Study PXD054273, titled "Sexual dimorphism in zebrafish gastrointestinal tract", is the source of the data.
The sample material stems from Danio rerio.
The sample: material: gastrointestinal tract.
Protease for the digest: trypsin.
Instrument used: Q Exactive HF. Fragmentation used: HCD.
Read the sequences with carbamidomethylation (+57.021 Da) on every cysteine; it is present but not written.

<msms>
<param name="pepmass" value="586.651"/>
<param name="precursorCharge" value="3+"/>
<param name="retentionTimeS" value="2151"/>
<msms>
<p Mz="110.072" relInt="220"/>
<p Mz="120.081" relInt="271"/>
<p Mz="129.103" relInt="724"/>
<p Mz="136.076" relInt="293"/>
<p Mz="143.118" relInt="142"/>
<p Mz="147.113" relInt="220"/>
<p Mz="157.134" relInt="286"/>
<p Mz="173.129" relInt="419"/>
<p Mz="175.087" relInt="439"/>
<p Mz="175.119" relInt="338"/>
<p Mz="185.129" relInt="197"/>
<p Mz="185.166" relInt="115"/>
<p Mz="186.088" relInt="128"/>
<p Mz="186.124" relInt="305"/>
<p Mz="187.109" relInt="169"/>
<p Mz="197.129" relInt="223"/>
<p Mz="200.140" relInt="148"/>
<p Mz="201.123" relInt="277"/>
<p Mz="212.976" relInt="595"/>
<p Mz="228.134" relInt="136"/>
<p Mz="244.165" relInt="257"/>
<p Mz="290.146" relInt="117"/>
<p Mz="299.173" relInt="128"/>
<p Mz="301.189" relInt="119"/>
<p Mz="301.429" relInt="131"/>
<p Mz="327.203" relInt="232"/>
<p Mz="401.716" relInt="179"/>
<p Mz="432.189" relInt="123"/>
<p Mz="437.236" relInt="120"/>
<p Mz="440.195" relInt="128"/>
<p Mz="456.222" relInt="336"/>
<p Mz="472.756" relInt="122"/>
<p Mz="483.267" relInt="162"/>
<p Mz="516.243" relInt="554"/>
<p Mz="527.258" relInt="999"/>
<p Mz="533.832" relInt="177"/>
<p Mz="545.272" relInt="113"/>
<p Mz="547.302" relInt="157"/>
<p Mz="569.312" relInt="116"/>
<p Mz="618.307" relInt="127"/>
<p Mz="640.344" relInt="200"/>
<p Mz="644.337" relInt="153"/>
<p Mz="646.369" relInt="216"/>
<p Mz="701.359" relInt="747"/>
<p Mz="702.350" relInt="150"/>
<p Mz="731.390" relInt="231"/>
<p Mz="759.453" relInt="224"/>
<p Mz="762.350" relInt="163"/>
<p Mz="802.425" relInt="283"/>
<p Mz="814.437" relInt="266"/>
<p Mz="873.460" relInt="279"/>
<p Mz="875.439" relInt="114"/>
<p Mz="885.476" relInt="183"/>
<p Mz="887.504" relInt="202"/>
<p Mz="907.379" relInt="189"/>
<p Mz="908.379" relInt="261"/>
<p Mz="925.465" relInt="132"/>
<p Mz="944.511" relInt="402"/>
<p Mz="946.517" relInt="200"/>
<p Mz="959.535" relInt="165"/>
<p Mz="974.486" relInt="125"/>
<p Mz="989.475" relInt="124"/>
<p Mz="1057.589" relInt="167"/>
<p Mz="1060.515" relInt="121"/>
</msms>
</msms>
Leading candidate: RLCSTLAAALGKPEDR (0.99)
PTMs: only the fixed ones; Calculated mass: 1756.9254 Da; Share of listed intensity explained: 29%; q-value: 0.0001; Protein: D-dopachrome decarboxylase (ddt, Q6IQL4); Protein positions: 22-37; Observed mass: 1756.931 Da; Order taken from the database: R1-T5, P13-E14
Marked peaks: y6+ at 701.359 | y4+ at 516.243 | b9+ at 944.511 | y1+ at 175.119 | b7+ at 802.425 | b8+ at 873.460 | y7+ at 814.437 | int LAAA at 327.203 | b6+ at 731.390 | y8+ at 885.476 | b7++ at 401.716 | b10+ at 1057.589 | y5+ at 644.337 | b5+ at 618.307 | b9++ at 472.756 | b8++ at 437.236 | y2+ at 290.146